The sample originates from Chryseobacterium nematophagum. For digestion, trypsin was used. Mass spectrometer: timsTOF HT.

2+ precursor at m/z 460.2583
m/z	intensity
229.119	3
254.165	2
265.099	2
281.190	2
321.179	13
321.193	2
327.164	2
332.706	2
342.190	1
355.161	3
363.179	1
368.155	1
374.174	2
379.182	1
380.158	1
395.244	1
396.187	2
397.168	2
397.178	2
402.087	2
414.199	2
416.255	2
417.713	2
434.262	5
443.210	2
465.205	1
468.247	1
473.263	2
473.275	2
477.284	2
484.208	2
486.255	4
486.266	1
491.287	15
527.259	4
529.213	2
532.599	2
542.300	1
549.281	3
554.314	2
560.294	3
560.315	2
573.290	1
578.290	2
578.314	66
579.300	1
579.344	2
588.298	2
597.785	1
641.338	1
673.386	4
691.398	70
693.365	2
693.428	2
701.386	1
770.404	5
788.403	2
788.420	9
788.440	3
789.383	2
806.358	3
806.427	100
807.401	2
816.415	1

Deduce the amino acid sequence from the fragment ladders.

The precursor has m/z 460.2583 and charge 2+, which gives a neutral mass of 918.502 Da.

The y ions, taken from the C-terminus, build up from water plus a proton (19.018):
y(n) 321.179: +302.161 = residues not identified by this step
y(n) 434.262: +113.083 = L/I
y(n) 491.287: +57.025 = G
y(n) 578.314: +87.027 = S
y(n) 691.398: +113.084 = L/I
y(n) 806.427: +115.029 = D
From the last y ion to the intact peptide (MH+): 113.08 = L/I

The b-ion series, read from the N-terminus, with a start of 1.007 (one proton):
b2 229.119: +228.112 = a gap (could be D + L/I, or E + V, or M + P, in either order)
b(n) 486.255: +257.136 = a gap (could be A + W, or E + K, or R + T, in either order)

Combined: LDLSGL<302.161>. These steps give only the mass of each gap. L stands for leucine or isoleucine, which have the same mass.

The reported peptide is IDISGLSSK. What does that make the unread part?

SSK weighs 302.159, for the gap of 302.161.
Peptide mass: 918.502 Da (calculated).

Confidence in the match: 99%
Fragment annotation: 229.119 = b2 | 321.179 = y3 | 416.255 = y4-H2O | 434.262 = y4 | 468.247 = b5-H2O | 473.275 = y5-H2O | 486.255 = b5 | 491.287 = y5 | 560.294 = y6-H2O | 578.314 = y6 | 673.386 = y7-H2O | 691.398 = y7 | 788.420 = y8-H2O | 806.427 = y8